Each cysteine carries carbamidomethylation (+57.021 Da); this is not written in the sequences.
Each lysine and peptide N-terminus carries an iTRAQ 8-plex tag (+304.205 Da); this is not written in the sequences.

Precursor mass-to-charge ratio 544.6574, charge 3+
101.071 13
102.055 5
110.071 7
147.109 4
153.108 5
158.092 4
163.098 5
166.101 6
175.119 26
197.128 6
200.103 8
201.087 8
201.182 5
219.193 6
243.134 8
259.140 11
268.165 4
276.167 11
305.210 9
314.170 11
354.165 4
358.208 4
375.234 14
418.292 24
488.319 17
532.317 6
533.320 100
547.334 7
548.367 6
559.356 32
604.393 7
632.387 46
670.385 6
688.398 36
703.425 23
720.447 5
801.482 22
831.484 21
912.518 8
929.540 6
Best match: LDVAQLEALVTR
Match confidence: confident
Modifications: only the fixed ones
Error: -3.5 ppm
Bonds covered: 11 of 11
Precursor neutral mass: 1630.950 Da
Peaks accounted for: 175.119 (y1) | 276.167 (y2) | 375.234 (y3) | 488.319 (y4) | 559.356 (y5) | 688.398 (y6) | 801.482 (y7) | 929.540 (y8) | 418.292 (b1) | 533.320 (b2) | 632.387 (b3) | 703.425 (b4) | 831.484 (b5) | 158.092 (y1-NH3) | 259.140 (y2-NH3) | 358.208 (y3-NH3) | 670.385 (y6-H2O) | 912.518 (y8-NH3) | 604.393 (a3) | 200.103 (int AQ) | 201.087 (int EA) | 243.134 (int LE) | 314.170 (int LEA) | 101.071 (imm. Q) | 102.055 (imm. E) | 305.210 (tag ion)

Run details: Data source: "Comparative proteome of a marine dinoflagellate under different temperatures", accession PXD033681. The biological source of the sample is Prorocentrum donghaiense. Conditions of this sample: material: cells; medium: K medium in filtered seawater (30 psu); itraq mix: 19, 22, 25 and 28 °C, two biological replicates each. Proteins were cut into peptides with trypsin. Setup: Q Exactive, HCD.